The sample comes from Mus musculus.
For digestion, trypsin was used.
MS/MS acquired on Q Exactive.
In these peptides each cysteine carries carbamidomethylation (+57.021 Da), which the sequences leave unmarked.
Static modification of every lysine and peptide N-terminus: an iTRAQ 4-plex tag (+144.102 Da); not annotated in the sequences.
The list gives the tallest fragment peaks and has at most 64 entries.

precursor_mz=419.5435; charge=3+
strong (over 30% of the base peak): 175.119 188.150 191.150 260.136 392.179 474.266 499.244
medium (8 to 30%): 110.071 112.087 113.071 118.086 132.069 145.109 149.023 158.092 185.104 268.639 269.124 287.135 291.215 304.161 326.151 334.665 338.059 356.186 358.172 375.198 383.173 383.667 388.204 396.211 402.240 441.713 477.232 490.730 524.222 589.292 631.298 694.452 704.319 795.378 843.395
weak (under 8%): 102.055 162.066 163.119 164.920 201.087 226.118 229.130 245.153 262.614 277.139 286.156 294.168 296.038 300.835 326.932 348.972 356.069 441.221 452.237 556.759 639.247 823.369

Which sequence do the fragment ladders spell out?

With a charge of 3+, the precursor at m/z 419.5435 amounts to 1255.609 Da as a neutral molecule.

y series read C-terminus first; origin at water plus a proton (19.018):
y1 175.119: +156.101 = R
y2 304.161: +129.042 = E
y3 375.198: +71.037 = A
y4 474.266: +99.068 = V
y5 589.292: +115.026 = D
y6 704.319: +115.027 = D
MH+ - last y ion: 552.30 = a gap of unknown composition

Together the steps give (552.30 Da)DDVAER, with each open stretch written as its mass.

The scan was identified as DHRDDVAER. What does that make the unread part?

552.30: [iTRAQ4plex]-DHR, 552.289 by calculation
Whole peptide: calculated 1255.603 Da, measured 1255.609.

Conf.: 90%
Fragment matches:
175.119  y1
304.161  y2
375.198  y3
474.266  y4
589.292  y5
704.319  y6
499.244  y8++
260.136  b1
334.665  b4++
392.179  b5++
441.713  b6++
477.232  b7++
158.092  y1-NH3
287.135  y2-NH3
358.172  y3-NH3
843.395  y7-NH3
490.730  y8-NH3++
268.639  b3-NH3++
326.151  b4-NH3++
383.173  b5-H2O++
383.667  b5-NH3++
201.087  internal AE
294.168  internal HR
524.222  internal HRDD
102.055  imm. E
110.071  imm. H
112.087  imm. R-NH3
145.109  intact tag